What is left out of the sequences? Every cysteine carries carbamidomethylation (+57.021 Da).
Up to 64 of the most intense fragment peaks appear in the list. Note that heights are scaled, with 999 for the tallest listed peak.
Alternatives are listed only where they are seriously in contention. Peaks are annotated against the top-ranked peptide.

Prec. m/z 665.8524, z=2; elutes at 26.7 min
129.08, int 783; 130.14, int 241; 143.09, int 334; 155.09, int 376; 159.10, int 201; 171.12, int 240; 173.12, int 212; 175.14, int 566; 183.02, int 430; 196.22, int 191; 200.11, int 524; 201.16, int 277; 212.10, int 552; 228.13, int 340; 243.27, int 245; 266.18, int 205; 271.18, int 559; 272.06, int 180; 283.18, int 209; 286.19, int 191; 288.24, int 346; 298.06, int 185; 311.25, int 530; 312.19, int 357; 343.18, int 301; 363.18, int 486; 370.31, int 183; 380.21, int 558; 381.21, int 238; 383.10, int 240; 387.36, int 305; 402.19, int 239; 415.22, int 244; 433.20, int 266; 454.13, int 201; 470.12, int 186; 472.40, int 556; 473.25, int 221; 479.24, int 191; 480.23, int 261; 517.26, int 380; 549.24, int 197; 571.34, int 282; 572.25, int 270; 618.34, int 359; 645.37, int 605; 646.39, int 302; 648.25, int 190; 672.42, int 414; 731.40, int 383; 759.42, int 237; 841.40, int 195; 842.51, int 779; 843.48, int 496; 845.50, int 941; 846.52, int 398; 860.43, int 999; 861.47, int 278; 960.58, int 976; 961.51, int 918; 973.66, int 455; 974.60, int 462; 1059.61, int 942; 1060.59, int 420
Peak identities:
b2+	143.09
y1+	175.14
a3+	243.27
b3+	271.18
y2+	288.24
b4+	370.31
y6++	380.21
y4+	517.26
y5+	646.39
y6+	759.42
y7+	846.52
y8+	961.51
y9+	1060.59
Top hit: AAQVDSLQ(+0.98)TQIR - 90%
Modifications: deamidation on Q8
Theoretical neutral mass: 1329.6888 Da
Intensity explained: 22%
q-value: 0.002
Source protein: Pherophorin domain-containing protein (CHLRE_10g452250v5, A8I011)
Measured neutral mass: 1329.690 Da
Residues the ladder does not order: T9-Q10

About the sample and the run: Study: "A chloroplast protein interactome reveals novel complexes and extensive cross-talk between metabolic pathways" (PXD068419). This sample is of Chlamydomonas reinhardtii origin. Sample details: material: cells; genotype: expressing Venus-3xFLAG-tagged chloroplast protein; treatment: anti-FLAG affinity purification; medium: TP medium, air bubbling, 150 umol photons m-2 s-1 light; extract: FLAG pull-down eluate, in-gel tryptic digest. Enzyme used for proteolysis: trypsin. Instrument of acquisition: Orbitrap Fusion Lumos. Fragment masses are of low resolution, good to about 0.5 m/z.